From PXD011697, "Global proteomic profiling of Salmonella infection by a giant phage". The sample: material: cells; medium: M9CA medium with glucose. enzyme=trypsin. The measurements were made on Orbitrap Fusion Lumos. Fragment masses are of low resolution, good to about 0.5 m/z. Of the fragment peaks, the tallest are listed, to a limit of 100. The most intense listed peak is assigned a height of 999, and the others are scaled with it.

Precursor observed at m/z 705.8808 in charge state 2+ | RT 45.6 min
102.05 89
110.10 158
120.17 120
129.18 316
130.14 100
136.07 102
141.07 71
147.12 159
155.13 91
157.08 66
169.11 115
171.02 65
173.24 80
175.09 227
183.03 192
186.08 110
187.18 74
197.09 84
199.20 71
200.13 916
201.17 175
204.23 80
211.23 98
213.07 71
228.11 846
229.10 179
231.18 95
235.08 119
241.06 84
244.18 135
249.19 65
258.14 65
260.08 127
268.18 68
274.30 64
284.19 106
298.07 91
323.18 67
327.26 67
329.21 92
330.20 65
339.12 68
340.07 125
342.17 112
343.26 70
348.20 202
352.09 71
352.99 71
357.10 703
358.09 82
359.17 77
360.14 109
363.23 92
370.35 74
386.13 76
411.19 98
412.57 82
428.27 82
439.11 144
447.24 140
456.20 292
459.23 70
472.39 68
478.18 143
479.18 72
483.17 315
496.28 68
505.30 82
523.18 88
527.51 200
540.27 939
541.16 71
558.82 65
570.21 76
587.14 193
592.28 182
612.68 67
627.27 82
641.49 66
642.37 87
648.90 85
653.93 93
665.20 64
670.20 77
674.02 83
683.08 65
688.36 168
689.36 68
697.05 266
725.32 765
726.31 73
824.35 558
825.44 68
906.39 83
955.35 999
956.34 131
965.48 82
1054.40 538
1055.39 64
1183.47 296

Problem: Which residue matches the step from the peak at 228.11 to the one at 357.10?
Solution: Spacing 128.99 -> glutamate (E), residue mass 129.04.

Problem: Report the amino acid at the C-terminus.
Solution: Residue: arginine (R).

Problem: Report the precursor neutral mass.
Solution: Computed: 1409.747 Da. Method: (m/z − 1.00728) × 2.

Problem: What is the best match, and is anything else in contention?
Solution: NLEVMVK[+57.0215]GPGPGR
Estimated probability: 90%

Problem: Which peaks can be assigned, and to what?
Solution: 157.08 y1-H2O; 175.09 y1; 200.13 a2; 228.11 b2; 329.21 y3; 339.12 b3-H2O; 340.07 b3-NH3; 357.10 b3; 358.09 b3 isotope; 363.23 y7^2; 386.13 y4; 428.27 a4; 439.11 b4-NH3; 456.20 b4; 478.18 y9^2; 483.17 y5; 523.18 y6-NH3; 540.27 y6; 541.16 y6 isotope; 570.21 b5-NH3; 587.14 b5; 592.28 y11^2; 648.90 y12^2; 697.05 parent-H2O^2; 725.32 y7; 726.31 y7 isotope; 824.35 y8; 825.44 y8 isotope; 955.35 y9; 956.34 y9 isotope; 1054.40 y10; 1055.39 y10 isotope; 1183.47 y11

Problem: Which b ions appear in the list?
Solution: b2, b3, b4 and b5.

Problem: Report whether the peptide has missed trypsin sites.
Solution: None were missed.